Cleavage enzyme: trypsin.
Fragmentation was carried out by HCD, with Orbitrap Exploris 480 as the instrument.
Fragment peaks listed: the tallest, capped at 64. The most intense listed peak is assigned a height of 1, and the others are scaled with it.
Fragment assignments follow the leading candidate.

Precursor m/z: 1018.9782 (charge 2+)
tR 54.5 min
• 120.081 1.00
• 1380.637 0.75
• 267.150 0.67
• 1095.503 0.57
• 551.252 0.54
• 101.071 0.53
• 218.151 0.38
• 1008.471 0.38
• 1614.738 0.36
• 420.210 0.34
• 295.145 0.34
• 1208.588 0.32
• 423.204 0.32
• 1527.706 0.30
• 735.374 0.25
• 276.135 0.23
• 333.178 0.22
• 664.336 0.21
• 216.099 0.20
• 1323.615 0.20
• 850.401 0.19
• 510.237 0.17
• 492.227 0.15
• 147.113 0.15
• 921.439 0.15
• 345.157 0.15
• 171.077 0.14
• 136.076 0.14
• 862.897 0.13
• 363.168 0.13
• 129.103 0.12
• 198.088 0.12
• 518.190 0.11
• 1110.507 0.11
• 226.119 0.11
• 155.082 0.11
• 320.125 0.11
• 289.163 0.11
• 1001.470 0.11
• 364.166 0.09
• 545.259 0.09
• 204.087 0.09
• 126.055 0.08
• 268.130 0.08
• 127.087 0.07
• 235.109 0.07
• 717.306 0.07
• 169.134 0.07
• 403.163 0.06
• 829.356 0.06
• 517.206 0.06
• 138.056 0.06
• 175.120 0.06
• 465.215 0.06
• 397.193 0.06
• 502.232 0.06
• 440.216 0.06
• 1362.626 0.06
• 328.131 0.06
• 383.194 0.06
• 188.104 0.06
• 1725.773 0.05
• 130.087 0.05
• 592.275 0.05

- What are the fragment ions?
  147.113 (y1 +K) | 218.151 (y2 +A) | 333.178 (y3 +N(deam)) | 420.210 (y4 +S) | 551.252 (y5 +M) | 664.336 (y6 +I) | 735.374 (y7 +A) | 850.401 (y8 +D) | 921.439 (y9 +A) | 1008.471 (y10 +S) | 1095.503 (y11 +S) | 1208.588 (y12 +L) | 1323.615 (y13 +D) | 1380.637 (y14 +G) | 1527.706 (y15 +F) | 1614.738 (y16 +S) | 295.145 (b2 +FF) | 423.204 (b3 +Q) | 510.237 (b4 +S) | 829.356 (b7 +FGD) | 129.103 (y1-H2O) | 130.087 (y1-NH3) | 1362.626 (y14-H2O) | 1725.773 (y17-NH3) | 862.897 (y17-H2O²⁺) | 492.227 (b4-H2O) | 267.150 (a2) | 188.104 (int. QS-CO) | 198.088 (int. QS-H2O) | 216.099 (int. QS) | 235.109 (int. SF) | 276.135 (int. FQ) | 320.125 (int. FGD) | 345.157 (int. FQS-H2O) | 363.168 (int. FQS) | 101.071 (immonium Q) | 120.081 (immonium F)

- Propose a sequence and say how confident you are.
  FFQSFGDLSSADAIMSN(deam)AK
Confidence: 0.99